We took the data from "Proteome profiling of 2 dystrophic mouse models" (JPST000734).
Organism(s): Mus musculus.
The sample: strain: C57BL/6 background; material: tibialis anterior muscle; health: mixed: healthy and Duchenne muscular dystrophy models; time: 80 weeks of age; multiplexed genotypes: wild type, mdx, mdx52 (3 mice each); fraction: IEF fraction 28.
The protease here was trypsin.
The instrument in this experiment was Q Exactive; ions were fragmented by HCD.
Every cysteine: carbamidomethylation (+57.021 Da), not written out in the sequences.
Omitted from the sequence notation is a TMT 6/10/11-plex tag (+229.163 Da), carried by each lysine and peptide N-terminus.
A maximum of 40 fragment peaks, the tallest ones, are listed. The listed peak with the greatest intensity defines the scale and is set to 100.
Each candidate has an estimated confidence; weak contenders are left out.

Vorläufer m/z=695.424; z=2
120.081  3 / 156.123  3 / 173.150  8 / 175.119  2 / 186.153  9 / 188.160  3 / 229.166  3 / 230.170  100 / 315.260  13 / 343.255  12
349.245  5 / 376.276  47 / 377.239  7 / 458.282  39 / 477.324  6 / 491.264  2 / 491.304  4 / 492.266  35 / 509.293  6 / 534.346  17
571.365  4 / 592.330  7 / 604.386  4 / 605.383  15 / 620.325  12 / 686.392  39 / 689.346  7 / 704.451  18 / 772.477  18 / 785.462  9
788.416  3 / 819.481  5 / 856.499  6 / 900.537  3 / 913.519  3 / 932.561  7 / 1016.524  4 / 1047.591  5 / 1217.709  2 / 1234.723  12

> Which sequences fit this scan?
IDLDVAGTK 99%

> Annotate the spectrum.
tag ion = 230.170 | y1 = 376.276 | b4 = 686.392 | b2 = 458.282 | y5 = 704.451 | y3 = 534.346 | y4 = 605.383 | a1 = 315.260 | b1 = 343.255 | b5 = 785.462 | y7 = 932.561 | y2 = 477.324 | b6 = 856.499 | y6 = 819.481 | y8 = 1047.591 | b3 = 571.365 | b7 = 913.519

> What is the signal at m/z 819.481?
m/z 819.481 is y6: the last 6 residues (DVAGTK), charge 1+.

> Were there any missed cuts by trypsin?
Zero.

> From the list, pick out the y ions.
y1, y2, y3, y4, y5, y6, y7 and y8.

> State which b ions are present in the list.
b1, b2, b3, b4, b5, b6 and b7.